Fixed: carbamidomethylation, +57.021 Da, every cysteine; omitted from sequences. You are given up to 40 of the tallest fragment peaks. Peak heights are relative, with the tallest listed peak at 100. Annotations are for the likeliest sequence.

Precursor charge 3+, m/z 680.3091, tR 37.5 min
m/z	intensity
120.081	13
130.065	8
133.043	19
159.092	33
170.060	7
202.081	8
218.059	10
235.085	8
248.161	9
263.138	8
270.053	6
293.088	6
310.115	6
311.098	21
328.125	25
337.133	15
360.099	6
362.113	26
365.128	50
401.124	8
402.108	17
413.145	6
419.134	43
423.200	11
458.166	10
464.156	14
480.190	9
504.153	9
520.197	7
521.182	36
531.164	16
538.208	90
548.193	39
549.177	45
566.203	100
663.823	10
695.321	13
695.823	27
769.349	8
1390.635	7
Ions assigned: 248.161 = y(2) +TK, 695.321 = y(12)(2+), 120.081 = immonium F, 159.092 = immonium W
Likeliest peptide: WSQTFPTDM[Oxidation]TSHQVETK (60%)

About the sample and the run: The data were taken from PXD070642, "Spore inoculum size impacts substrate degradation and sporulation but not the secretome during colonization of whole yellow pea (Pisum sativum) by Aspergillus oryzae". Species in the dataset: Lathyrus oleraceus and Aspergillus oryzae RIB40. Sample details: material: aqueous extract of colonized pea; time: 7 days; medium: whole yellow pea (solid-state fermentation). Digestion was done with trypsin. Data acquired on Orbitrap Exploris 480.